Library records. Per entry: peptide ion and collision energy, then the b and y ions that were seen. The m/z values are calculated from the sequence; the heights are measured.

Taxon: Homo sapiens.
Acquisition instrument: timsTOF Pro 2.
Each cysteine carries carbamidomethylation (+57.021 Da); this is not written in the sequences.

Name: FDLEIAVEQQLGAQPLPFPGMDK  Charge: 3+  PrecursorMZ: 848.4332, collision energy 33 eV
<pre>
'376.187','75' [b3]
'450.202','82' [y4]
'501.260','100' [y9(2+)]
'505.229','54' [b4]
'547.254','54' [y5]
'565.289','63' [y10(2+)]
'600.808','68' [y11(2+)]
'618.313','83' [b5]
'685.860','99' [y13(2+)]
'689.350','53' [b6]
'694.323','37' [y6]
'788.419','59' [b7]
'791.376','60' [y7]
'813.919','68' [y15(2+)]
'878.440','27' [y16(2+)]
'904.460','37' [y8]
'917.461','65' [b8]
'927.975','48' [y17(2+)]
'963.493','42' [y18(2+)]
'1001.512','54' [y9]
'1020.035','59' [y19(2+)]
'1045.520','37' [b9]
'1129.571','51' [y10]
'1173.579','53' [b10]
'1257.630','13' [y12]
'1286.663','43' [b11]
'1343.684','16' [b12]
'1414.721','20' [b13]
</pre>

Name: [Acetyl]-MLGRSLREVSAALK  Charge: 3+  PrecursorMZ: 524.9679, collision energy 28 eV
<pre>
'260.197','9' [y2]
'287.142','15' [b2]
'331.234','6' [y3]
'428.745','37' [b7(2+)]
'489.303','6' [y5]
'493.266','13' [b8(2+)]
'493.803','24' [y9(2+)]
'586.316','12' [b10(2+)]
'587.297','9' [b5]
'621.835','42' [b11(2+)]
'643.881','15' [y12(2+)]
'657.353','49' [b12(2+)]
'700.423','18' [y13(2+)]
'713.895','100' [b13(2+)]
'717.414','8' [y7]
'1242.662','8' [b11]
</pre>

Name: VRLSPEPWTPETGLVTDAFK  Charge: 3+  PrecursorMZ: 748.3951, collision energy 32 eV
<pre>
'365.218','36' [y3]
'390.224','41' [b7(2+)]
'397.226','47' [y7(2+)]
'456.293','17' [b4]
'476.261','37' [y9(2+)]
'483.264','43' [b8(2+)]
'533.788','100' [b9(2+)]
'581.293','46' [y5]
'589.309','91' [y11(2+)]
'639.832','51' [y12(2+)]
'680.361','42' [y6]
'682.388','32' [b6]
'697.359','38' [b12(2+)]
'779.441','16' [b7]
'781.398','46' [y14(2+)]
'782.412','57' [b14(2+)]
'793.445','32' [y7]
'850.467','18' [y8]
'937.962','13' [y17(2+)]
'951.515','20' [y9]
'965.520','24' [b8]
'1066.568','24' [b9]
'1080.557','29' [y10]
'1177.610','36' [y11]
'1278.658','11' [y12]
'1292.663','10' [b11]
</pre>